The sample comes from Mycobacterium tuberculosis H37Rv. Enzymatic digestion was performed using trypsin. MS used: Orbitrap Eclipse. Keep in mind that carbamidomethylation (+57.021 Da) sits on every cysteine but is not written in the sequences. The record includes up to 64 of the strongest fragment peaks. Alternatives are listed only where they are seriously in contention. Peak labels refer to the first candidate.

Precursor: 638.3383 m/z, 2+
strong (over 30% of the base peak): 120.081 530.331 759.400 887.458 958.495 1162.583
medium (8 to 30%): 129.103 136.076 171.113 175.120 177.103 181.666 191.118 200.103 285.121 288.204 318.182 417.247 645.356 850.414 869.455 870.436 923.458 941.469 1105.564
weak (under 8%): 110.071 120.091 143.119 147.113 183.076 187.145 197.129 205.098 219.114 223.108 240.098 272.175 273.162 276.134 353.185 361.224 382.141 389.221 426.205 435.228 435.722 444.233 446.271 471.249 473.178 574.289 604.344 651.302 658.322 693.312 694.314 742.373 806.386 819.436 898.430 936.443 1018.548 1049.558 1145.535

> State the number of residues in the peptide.
A total of 11 residues.

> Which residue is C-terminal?
Arginine [R].

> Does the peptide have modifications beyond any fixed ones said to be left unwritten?
No reportable modification.

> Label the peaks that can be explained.
175.120 y1+ +R, 288.204 y2+ +L, 417.247 y3+ +E, 530.331 y4+ +I, 645.356 y5+ +D, 759.400 y6+ +N, 887.458 y7+ +Q, 444.233 y7++, 958.495 y8+ +A, 1105.564 y9+ +F, 1162.583 y10+ +G, 171.113 b2+ +LG, 318.182 b3+ +F, 389.221 b4+ +A, 742.373 y6-NH3+, 869.455 y7-H2O+, 870.436 y7-NH3+, 435.228 y7-H2O++, 435.722 y7-NH3++, 941.469 y8-NH3+, 143.119 a2+, 361.224 a4+, 177.103 int GF-CO, 191.118 int FA-CO, 200.103 int AQ, 205.098 int GF, 219.114 int FA, 276.134 int GFA, 471.249 int DIEL, 120.081 imm. F

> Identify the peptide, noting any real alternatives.
* LGFAQNDIELR 99%

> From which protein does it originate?
Biotin-dependent 3-methylcrotonyl-coenzyme A carboxylase alpha1 subunit (accA1, P9WPQ3), residues 323 to 333.

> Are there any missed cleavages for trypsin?
None present.